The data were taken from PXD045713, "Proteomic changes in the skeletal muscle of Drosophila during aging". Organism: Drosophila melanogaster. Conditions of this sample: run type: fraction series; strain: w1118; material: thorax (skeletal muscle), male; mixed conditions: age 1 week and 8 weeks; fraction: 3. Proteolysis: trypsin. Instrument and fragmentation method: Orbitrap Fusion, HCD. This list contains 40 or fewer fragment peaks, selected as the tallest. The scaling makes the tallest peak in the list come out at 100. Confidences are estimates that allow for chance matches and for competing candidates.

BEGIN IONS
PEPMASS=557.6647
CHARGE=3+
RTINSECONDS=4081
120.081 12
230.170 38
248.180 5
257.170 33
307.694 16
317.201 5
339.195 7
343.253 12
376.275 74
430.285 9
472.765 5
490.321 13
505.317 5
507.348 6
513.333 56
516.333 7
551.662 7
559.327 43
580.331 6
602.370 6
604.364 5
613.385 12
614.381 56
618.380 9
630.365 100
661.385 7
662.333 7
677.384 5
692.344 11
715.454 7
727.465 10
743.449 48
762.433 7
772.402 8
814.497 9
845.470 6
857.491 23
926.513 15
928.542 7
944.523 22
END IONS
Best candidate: (tmt)-SLEAINSLTHK(tmt)
Chance of being right: 99%
Lower-ranked matches: none
Modified residues: a TMT 6/10/11-plex tag on the N-terminus and a TMT 6/10/11-plex tag on K11 | Molecular formula: C68[13C]8H129N17[15N]2O22 | Error: -2.7 ppm | Backbone bonds with an ion: 10 of 10 | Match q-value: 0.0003 | Protein match: Armadillo repeat-containing protein 6 homolog (CG5721, Q7K486) | Organism: Drosophila melanogaster | Observed mass: 1669.972 Da
Peak identities: whole tag = 230.170, y2 2+ = 257.170, y3 2+ = 307.694, b1 = 317.201, y1 = 376.275, b2 = 430.285, y2 = 513.333, prec-H2O 3+ = 551.662, b3 = 559.327, a4 = 602.370, y3 = 614.381, b4 = 630.365, a5 = 715.454, y4 = 727.465, b5 = 743.449, y5 = 814.497, b6 = 857.491, b7-H2O = 926.513, y6 = 928.542, b7 = 944.523